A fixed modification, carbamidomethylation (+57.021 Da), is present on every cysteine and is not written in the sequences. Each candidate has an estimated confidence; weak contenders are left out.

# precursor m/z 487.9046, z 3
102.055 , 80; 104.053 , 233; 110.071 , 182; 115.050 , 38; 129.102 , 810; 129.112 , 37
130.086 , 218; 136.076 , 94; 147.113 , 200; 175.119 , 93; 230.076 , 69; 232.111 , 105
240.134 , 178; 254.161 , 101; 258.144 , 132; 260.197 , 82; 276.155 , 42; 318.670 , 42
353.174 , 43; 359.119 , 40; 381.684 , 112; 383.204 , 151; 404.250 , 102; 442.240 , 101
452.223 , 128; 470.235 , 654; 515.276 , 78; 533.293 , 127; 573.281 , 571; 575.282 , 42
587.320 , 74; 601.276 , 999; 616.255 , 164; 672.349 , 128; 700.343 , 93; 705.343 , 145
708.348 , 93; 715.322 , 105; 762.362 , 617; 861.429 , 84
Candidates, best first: {"RPESMVGGDEKEK": "99%"}
Theoretical neutral mass: 1460.6929 Da
Precursor mass error: -0.7 ppm
Intensity explained: 83%
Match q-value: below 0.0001
Organism: Mytilus edulis
Neutral mass: 1460.692 Da
Annotation: [(147.113, "y_1"), (276.155, "y_2"), (404.250, "y_3"), (533.293, "y_4"), (705.343, "y_6"), (353.174, "y_6²⁺"), (762.362, "y_7"), (381.684, "y_7²⁺"), (861.429, "y_8"), (254.161, "b_2"), (383.204, "b_3"), (470.235, "b_4"), (601.276, "b_5"), (700.343, "b_6"), (129.102, "y_1-H2O"), (130.086, "y_1-NH3"), (258.144, "y_2-H2O"), (515.276, "y_4-H2O"), (452.223, "b_4-H2O"), (129.112, "a_1"), (442.240, "a_4"), (573.281, "a_5"), (672.349, "a_6"), (115.050, "internal GG"), (230.076, "internal GGD"), (359.119, "internal GGDE"), (102.055, "immonium E"), (104.053, "immonium M")]

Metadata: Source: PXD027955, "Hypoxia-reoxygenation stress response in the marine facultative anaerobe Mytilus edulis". The specimen is from Mytilus edulis. The sample: material: digestive gland mitochondria; extract: phosphoprotein enrichment; treatment: normoxic control. Protease used: trypsin. Spectrometer: Q Exactive.